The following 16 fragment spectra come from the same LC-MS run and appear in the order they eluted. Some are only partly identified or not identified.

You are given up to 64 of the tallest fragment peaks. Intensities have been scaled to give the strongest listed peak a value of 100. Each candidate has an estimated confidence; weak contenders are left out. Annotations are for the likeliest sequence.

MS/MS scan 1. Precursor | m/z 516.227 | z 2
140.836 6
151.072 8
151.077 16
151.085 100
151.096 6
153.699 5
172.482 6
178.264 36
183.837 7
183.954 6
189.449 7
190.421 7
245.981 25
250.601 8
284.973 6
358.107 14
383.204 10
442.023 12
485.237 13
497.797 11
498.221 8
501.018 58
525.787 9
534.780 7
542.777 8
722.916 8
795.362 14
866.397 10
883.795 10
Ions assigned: 383.204 -> b3, 795.362 -> b7, 866.397 -> b8
Ranking:
1) RPEPEGEAM[Oxidation]: 90%

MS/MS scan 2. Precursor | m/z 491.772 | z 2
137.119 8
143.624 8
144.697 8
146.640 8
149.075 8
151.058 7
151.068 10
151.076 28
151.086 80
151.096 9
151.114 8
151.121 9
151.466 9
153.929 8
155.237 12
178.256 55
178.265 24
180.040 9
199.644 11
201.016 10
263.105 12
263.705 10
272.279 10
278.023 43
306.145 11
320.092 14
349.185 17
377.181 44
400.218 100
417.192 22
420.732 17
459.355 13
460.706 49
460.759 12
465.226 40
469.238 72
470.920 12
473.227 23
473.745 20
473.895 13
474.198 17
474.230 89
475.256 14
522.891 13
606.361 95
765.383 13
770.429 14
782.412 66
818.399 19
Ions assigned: 606.361 -> y6, 420.732 -> y8(2+), 306.145 -> b3, 377.181 -> b4, 474.230 -> b5, 765.383 -> b8, 349.185 -> a4
Ranking:
1) AAYAPPPPAK: 95%

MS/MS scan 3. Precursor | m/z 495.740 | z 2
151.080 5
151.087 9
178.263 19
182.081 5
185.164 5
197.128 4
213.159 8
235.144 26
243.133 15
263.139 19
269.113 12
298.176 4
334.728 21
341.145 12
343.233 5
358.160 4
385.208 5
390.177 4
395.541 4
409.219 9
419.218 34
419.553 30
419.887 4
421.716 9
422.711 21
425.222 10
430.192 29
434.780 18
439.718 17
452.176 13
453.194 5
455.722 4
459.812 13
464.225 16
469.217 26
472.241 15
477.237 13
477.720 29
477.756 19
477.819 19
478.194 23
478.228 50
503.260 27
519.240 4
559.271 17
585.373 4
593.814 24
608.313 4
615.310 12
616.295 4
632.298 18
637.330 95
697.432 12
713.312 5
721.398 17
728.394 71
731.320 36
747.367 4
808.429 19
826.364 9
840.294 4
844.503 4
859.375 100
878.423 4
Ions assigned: 519.240 -> y5, 298.176 -> b3, 385.208 -> b4, 472.241 -> b5, 559.271 -> b6, 616.295 -> b7, 731.320 -> b8, 859.375 -> b9, 243.133 -> y2-NH3, 358.160 -> y3-NH3, 713.312 -> b8-H2O
Ranking:
1) LPSSSSGDQL: 95%
2) PLSSSSGDQL: 5%

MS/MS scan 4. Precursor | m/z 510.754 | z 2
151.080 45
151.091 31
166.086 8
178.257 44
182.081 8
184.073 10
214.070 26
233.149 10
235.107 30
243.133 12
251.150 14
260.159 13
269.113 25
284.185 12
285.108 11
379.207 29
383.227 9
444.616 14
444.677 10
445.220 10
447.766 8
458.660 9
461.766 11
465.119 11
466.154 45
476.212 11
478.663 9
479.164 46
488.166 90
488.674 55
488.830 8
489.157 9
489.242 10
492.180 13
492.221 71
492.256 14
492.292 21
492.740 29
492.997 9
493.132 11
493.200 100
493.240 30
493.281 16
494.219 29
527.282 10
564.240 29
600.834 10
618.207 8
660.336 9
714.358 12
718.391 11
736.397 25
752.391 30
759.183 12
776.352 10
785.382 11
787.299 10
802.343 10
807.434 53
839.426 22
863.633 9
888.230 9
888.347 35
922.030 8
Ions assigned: 182.081 -> y1, 269.113 -> y2, 494.219 -> y4, 527.282 -> b5, 752.391 -> b7, 839.426 -> b8, 476.212 -> y4-H2O
Ranking:
1) TPLNTPQSY: 90%

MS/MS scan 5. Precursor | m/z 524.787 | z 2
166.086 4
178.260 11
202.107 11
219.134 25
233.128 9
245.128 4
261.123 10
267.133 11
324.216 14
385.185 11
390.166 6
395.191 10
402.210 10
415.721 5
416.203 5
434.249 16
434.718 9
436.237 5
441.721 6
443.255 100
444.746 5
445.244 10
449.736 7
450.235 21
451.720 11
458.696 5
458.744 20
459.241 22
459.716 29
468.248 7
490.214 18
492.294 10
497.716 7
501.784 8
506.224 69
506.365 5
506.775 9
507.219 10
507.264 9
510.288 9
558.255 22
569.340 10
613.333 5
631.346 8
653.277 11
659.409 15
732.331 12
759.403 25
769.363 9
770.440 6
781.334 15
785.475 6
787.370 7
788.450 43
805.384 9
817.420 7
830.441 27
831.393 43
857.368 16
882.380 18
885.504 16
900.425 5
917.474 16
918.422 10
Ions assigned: 219.134 -> y2, 659.409 -> y6, 788.450 -> y7, 885.504 -> y8, 443.255 -> y8(2+), 261.123 -> b2, 390.166 -> b3, 631.346 -> b5, 759.403 -> b6, 830.441 -> b7, 415.721 -> b7(2+), 917.474 -> b8, 459.241 -> b8(2+), 770.440 -> y7-H2O, 434.249 -> y8-H2O(2+), 613.333 -> b5-H2O, 450.235 -> b8-H2O(2+), 233.128 -> a2
Ranking:
1) YPEKIQASL: 99%
Looks chimeric with: TATSEYQTF [z=2] - 166.086 -> y1, 267.133 -> y2, 395.191 -> y3, 490.214 -> b5, 558.255 -> y4, 653.277 -> b6, 781.334 -> b7, 882.380 -> b8

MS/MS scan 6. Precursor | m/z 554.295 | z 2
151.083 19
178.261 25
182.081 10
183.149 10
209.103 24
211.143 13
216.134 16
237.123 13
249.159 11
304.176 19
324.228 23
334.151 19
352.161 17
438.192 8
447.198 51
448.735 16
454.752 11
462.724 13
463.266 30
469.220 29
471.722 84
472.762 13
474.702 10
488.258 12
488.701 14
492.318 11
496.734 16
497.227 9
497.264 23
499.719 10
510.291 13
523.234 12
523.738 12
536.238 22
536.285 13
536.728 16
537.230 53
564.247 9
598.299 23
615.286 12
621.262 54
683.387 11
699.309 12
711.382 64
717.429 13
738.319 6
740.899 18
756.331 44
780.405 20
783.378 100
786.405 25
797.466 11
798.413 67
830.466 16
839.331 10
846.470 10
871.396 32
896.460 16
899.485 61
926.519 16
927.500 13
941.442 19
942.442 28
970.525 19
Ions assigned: 182.081 -> y1, 510.291 -> y4, 786.405 -> y6, 899.485 -> y7, 970.525 -> y8, 209.103 -> b2, 598.299 -> b5, 711.382 -> b6, 798.413 -> b7, 926.519 -> b8, 304.176 -> b3-H2O, 780.405 -> b7-H2O, 454.752 -> b8-H2O(2+), 683.387 -> a6
Ranking:
1) HALFEISKY: 99%

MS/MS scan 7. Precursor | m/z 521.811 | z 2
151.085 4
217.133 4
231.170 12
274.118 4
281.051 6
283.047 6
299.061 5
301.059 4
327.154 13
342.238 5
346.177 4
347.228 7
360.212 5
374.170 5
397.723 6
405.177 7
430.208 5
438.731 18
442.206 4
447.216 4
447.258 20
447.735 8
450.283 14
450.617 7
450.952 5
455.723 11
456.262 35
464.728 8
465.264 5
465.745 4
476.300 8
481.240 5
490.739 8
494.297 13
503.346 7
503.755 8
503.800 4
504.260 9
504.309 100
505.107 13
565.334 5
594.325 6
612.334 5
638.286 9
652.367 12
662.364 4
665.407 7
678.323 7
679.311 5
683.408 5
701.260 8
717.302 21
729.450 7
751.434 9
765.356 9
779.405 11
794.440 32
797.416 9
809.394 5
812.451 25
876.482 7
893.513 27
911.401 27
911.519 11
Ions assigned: 231.170 -> y2, 360.212 -> y3, 729.450 -> y6, 683.408 -> b6, 812.451 -> b7, 911.519 -> b8, 456.262 -> b8(2+), 794.440 -> b7-H2O, 397.723 -> b7-H2O(2+), 893.513 -> b8-H2O, 447.258 -> b8-H2O(2+)
Ranking:
1) EAIKQIEVL: 99%
Looks chimeric with: FPNAIEHTL [z=2] - 430.208 -> b4, 612.334 -> y5, 797.416 -> y7, 809.394 -> b7

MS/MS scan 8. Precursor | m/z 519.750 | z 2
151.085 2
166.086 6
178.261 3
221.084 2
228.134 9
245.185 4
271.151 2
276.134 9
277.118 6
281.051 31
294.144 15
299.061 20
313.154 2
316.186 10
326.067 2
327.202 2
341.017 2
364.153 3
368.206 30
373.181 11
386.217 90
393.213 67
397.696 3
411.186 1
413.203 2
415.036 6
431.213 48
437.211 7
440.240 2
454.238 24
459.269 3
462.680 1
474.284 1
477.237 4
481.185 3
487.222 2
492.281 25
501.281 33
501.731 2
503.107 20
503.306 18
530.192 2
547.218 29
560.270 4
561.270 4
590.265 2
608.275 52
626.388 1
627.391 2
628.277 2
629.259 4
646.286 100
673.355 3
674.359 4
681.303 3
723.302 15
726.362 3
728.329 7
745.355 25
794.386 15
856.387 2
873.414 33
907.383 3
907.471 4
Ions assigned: 166.086 -> y1, 294.144 -> y2, 393.213 -> y3, 492.281 -> y4, 547.218 -> b5, 646.286 -> b6, 745.355 -> b7, 873.414 -> b8, 276.134 -> y2-H2O, 277.118 -> y2-NH3, 530.192 -> b5-NH3, 628.277 -> b6-H2O, 629.259 -> b6-NH3, 728.329 -> b7-NH3, 856.387 -> b8-NH3, 327.202 -> int(VVQ)
Ranking:
1) NAM[Oxidation]DVVVQF: 99%
Looks chimeric with: FAM[Oxidation]EIDPSL [z=2] - 316.186 -> y3, 431.213 -> y4, 608.275 -> b5, 723.302 -> b6, 907.383 -> b8

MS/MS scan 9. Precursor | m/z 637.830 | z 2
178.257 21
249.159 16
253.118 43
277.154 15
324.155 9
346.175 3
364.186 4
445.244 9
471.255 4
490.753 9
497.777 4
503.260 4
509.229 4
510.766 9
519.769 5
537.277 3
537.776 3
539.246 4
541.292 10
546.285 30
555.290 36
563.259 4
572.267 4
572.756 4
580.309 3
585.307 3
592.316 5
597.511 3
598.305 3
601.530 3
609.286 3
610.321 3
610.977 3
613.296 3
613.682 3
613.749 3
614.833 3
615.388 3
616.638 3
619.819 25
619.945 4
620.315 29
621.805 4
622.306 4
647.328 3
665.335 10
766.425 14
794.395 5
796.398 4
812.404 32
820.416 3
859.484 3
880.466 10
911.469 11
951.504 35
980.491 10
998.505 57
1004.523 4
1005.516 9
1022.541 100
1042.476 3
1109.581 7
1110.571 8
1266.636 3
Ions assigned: 253.118 -> y2, 324.155 -> y3, 509.229 -> y5, 665.335 -> y6, 812.404 -> y7, 911.469 -> y8, 998.505 -> y9, 277.154 -> b2, 364.186 -> b3, 610.321 -> b5, 766.425 -> b6, 880.466 -> b7, 951.504 -> b8, 1022.541 -> b9, 1109.581 -> b10, 555.290 -> b10(2+), 647.328 -> y6-H2O, 794.395 -> y7-H2O, 980.491 -> y9-H2O, 490.753 -> y9-H2O(2+), 346.175 -> b3-H2O, 445.244 -> b4-H2O, 592.316 -> b5-H2O, 1004.523 -> b9-H2O, 1005.516 -> b9-NH3, 503.260 -> b9-NH3(2+), 546.285 -> b10-H2O(2+), 249.159 -> a2
Ranking:
1) IYSVFRNAASF: 99%

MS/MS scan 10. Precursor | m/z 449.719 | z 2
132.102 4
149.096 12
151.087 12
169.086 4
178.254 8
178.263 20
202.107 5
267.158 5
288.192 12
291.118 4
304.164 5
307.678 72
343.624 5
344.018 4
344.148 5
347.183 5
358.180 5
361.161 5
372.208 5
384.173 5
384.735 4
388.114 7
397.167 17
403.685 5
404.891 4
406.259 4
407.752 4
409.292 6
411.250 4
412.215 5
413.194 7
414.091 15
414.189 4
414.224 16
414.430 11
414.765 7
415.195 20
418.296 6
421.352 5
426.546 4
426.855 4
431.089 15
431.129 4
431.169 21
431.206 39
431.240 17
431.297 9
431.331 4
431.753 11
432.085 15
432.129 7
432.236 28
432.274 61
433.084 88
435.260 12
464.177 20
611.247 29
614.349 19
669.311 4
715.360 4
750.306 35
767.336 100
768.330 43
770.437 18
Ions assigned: 132.102 -> y1, 288.192 -> y3, 435.260 -> y4, 464.177 -> b4, 611.247 -> b5, 767.336 -> b7, 750.306 -> b7-NH3, 304.164 -> int(FGV)
Ranking:
1) AYDNFGVL: 75%

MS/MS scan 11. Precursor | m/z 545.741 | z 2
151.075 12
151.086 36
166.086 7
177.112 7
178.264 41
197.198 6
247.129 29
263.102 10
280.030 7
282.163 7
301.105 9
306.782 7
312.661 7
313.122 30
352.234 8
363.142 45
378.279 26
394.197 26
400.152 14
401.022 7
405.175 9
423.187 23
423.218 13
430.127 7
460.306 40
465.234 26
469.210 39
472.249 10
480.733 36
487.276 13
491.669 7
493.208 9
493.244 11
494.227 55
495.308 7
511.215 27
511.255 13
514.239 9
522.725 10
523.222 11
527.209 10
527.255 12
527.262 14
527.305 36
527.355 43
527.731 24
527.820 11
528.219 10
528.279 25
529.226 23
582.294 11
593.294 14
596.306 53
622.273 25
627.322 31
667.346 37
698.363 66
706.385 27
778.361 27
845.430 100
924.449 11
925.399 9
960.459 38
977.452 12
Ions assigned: 166.086 -> y1, 313.122 -> y2, 469.210 -> y4, 582.294 -> y5, 622.273 -> b5, 778.361 -> b7, 925.399 -> b8
Ranking:
1) TYDEIGVM[Oxidation]F: 90%

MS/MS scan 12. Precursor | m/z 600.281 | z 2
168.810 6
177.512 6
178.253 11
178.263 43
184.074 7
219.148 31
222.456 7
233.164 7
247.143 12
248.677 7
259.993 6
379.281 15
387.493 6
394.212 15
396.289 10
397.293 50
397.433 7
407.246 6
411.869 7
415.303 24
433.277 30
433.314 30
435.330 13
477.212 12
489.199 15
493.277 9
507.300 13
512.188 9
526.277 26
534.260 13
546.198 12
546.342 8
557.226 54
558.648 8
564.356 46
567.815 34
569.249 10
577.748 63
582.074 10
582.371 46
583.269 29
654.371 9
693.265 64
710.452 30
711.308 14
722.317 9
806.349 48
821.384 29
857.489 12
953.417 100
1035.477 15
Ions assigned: 546.198 -> y4, 693.265 -> y5, 806.349 -> y6, 953.417 -> y7, 477.212 -> y7(2+), 247.143 -> b2, 394.212 -> b3, 507.300 -> b4, 654.371 -> b5, 219.148 -> a2
Ranking:
1) VFFLFDHQM[Oxidation]: 99%

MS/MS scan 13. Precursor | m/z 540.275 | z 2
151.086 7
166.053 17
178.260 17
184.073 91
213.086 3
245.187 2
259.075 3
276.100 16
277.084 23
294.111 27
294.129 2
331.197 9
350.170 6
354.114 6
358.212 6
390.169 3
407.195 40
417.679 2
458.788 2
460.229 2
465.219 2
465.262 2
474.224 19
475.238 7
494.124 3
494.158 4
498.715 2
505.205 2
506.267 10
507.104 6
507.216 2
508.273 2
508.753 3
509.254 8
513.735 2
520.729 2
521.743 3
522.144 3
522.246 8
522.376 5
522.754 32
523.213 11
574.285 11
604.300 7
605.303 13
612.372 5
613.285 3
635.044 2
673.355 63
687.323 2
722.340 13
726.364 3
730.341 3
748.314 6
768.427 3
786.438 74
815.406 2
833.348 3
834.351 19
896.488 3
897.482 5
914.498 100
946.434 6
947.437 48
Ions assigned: 166.053 -> y1, 294.111 -> y2, 407.195 -> y3, 506.267 -> y4, 722.340 -> y6, 358.212 -> b3, 574.285 -> b5, 673.355 -> b6, 786.438 -> b7, 914.498 -> b8, 276.100 -> y2-H2O, 277.084 -> y2-NH3, 390.169 -> y3-NH3, 768.427 -> b7-H2O, 896.488 -> b8-H2O, 508.273 -> precursor-CH4SO(2+)
Ranking:
1) FPITDVLQM[Oxidation]: 99%

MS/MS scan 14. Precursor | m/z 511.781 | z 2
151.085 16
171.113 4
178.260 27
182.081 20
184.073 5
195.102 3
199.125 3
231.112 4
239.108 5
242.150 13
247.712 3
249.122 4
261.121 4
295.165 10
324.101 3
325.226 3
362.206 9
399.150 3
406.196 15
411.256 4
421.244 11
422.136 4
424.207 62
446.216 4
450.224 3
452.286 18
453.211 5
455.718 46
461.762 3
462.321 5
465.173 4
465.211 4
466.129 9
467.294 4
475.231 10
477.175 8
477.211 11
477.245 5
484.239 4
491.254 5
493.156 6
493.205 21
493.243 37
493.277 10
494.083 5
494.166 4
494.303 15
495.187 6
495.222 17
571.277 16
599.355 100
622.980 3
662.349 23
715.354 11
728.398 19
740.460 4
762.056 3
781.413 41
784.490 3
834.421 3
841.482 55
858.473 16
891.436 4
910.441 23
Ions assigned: 182.081 -> y1, 295.165 -> y2, 424.207 -> y3, 571.277 -> y4, 781.413 -> y6, 171.113 -> b2, 242.150 -> b3, 452.286 -> b5, 599.355 -> b6, 728.398 -> b7, 841.482 -> b8, 406.196 -> y3-H2O
Ranking:
1) VAAPLFELY: 99%

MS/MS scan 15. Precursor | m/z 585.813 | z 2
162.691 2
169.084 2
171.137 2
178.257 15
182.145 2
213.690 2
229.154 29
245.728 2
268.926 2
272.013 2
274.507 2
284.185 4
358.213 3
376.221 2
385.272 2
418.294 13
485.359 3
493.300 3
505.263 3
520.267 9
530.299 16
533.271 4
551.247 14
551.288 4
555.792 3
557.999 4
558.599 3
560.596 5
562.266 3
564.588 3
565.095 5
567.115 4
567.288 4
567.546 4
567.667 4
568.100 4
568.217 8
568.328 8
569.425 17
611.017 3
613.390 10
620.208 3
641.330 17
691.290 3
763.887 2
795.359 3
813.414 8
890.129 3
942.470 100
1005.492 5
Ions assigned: 229.154 -> y2, 376.221 -> y3, 530.299 -> y5, 813.414 -> y8, 358.213 -> b3, 641.330 -> b6, 942.470 -> b9
Ranking:
1) FPIPGEPGFPL: 90%

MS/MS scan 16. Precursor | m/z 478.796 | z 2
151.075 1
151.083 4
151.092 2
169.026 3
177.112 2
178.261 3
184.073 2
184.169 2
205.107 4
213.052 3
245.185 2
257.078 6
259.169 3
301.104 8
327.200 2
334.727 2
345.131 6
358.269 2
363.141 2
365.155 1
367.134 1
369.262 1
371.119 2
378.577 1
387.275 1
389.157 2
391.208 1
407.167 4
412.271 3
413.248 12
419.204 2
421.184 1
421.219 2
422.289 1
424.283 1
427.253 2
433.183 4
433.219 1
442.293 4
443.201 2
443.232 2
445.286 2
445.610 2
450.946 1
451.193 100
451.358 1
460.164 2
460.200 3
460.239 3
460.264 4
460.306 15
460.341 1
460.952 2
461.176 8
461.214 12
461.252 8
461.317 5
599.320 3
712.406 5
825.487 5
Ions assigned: 245.185 -> y2, 358.269 -> y3, 599.320 -> b6, 712.406 -> b7, 825.487 -> b8
Ranking:
1) M[Oxidation]LPGLALLL: 90%

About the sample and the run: Sample organism: Homo sapiens. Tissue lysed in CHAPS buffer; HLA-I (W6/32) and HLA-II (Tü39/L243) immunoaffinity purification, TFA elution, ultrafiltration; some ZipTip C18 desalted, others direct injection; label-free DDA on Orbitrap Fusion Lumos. Conditions of this sample: material: brain tumor tissue; clinical group: medulloblastoma; extract: HLA class I immunoprecipitation (W6/32). Enzyme: none (no digestion step). Which instrument and fragmentation? Orbitrap Fusion Lumos and CID.